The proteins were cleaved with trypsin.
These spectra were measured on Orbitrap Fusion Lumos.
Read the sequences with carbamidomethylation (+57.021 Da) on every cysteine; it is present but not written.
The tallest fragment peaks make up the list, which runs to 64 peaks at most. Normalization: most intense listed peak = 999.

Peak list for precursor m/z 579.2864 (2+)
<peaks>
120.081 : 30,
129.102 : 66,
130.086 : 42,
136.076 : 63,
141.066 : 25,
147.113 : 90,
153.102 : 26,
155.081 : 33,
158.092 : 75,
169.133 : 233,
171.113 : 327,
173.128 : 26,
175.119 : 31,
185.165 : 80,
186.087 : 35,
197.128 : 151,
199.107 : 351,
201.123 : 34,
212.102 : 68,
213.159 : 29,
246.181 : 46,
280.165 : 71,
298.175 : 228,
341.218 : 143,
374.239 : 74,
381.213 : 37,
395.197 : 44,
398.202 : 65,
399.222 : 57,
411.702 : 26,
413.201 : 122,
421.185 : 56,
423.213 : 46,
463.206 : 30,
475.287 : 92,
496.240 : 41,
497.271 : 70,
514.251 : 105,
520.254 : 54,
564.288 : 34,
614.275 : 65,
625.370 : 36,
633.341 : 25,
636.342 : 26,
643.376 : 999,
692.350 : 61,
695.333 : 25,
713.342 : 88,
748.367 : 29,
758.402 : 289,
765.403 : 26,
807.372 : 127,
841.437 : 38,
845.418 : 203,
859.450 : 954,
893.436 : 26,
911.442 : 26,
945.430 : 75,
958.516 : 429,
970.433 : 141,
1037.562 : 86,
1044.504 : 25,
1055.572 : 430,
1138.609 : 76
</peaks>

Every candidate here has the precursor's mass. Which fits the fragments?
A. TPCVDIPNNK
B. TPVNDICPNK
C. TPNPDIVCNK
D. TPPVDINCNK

The answer is C, TPNPDIVCNK. Match counts for b and y ions: 2 for A, 3 for B, 8 for C and 3 for D.

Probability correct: 99%
Peak assignments: 129.10 (y1-H2O) | 130.09 (y1-NH3) | 147.11 (y1) | 171.11 (a2) | 199.11 (b2) | 421.19 (y3) | 423.21 (y7++) | 520.25 (y4) | 633.34 (y5) | 748.37 (y6) | 845.42 (y7)